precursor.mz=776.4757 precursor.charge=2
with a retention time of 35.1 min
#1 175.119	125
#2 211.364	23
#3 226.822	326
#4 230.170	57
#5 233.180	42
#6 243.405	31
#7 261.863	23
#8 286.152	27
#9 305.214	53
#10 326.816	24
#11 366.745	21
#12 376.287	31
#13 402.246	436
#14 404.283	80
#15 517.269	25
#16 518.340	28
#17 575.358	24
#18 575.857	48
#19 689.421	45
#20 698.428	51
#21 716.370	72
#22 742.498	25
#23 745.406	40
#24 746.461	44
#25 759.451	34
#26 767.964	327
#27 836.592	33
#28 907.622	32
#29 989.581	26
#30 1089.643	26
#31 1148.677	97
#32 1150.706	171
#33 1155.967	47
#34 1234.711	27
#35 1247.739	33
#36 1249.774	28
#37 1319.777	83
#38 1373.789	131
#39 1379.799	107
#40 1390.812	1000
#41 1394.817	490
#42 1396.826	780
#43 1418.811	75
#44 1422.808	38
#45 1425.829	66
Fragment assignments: y1 +R 175.119; y3 +VQ 402.246; y4 +D 517.269; y6 +AQ 716.370; y7 +K(+304.21) 1148.677; b1 +(+304.21)-V 404.283; b2 +K(+304.21) 836.592; b3 +A 907.622; b4^2 +Q 518.340; b5 +D 1150.706; b5^2 575.857; b6 +V 1249.774; b7^2 +Q 689.421; y2-17 286.152; a1 376.287; precursor-17^2 767.964; whole tag 305.214
Interpretation: (+304.21)-VK(+304.21)AQDVQR (99%)
Modified residues: a TMTpro tag on the N-terminus and a TMTpro tag on K2 | Chemical formula: C55[13C]14H120N16[15N]4O19 | Share of listed intensity explained: 31% | Observed mass: 1550.937 Da

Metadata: The enzyme used for digestion was trypsin. These spectra were measured on Orbitrap Fusion Lumos.